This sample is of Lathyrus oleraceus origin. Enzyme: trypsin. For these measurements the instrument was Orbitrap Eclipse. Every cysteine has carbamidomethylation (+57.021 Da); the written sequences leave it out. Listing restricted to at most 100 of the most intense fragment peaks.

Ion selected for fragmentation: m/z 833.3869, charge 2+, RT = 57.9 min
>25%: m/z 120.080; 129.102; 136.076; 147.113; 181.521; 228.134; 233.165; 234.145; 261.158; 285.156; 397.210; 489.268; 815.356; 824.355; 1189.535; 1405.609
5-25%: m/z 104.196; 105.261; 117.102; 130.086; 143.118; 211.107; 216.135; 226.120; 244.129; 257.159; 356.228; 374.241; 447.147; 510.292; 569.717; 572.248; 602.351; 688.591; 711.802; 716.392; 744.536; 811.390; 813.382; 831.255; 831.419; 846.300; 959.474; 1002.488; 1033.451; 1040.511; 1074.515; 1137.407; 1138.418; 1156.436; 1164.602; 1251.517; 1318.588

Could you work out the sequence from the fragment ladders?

The uncharged mass of the precursor at m/z 833.3869 (2+) is 1664.759 Da.

y series read C-terminus first; origin at water plus a proton (19.018):
y1 147.113: +128.095 = K
y3 374.241: +227.128 = a gap that could be A + R, or L/I + N, or Q + V
y4 489.268: +115.027 = D
y5 602.351: +113.083 = L/I
y6 716.392: +114.041 = N
y7 831.419: +115.027 = D
y8 959.474: +128.055 = Q
y9 1074.515: +115.041 = D
y10 1189.535: +115.020 = D
y11 1318.588: +129.053 = E
Going from the last y ion to the whole peptide (MH+): 347.18 = residues left unassigned

Start at 1.007 (a proton) and follow the b series from the N-terminus:
b2 261.158: +260.151 = a gap that could be F + L/I
b? 1405.609: +1144.451 = residues left unassigned
Step from the final b ion to the whole peptide (MH+ - H2O): 242.15 = a gap that could be K + N

Given the precursor mass, the b ion at 261.158 and the y ion at 1318.588 break bonds that are 87.03 apart: S
Given the precursor mass, the b ion at 1405.609 and the y ion at 374.241 break bonds that are 113.08 apart: L/I
Given the precursor mass, the b ion at 1405.609 and the y ion at 147.113 break bonds that are 114.05 apart: N

Putting the steps together: [gap 260.151]SEDDQDNLDLNK. This is not a full sequence. Leu and Ile weigh the same, so both are written L.

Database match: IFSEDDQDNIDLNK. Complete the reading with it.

- IF: calculated 260.152, observed 260.151
The peptide's calculated mass is 1664.753 Da.

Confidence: high, 99%
Annotated peaks: 147.113 y_1+, 374.241 y_3+, 489.268 y_4+, 602.351 y_5+, 716.392 y_6+, 831.419 y_7+, 959.474 y_8+, 1074.515 y_9+, 1189.535 y_10+, 1318.588 y_11+, 261.158 b_2+, 1405.609 b_12+, 129.102 y_1-H2O+, 130.086 y_1-NH3+, 244.129 y_2-NH3+, 356.228 y_3-H2O+, 233.165 a_2+, 120.080 immonium F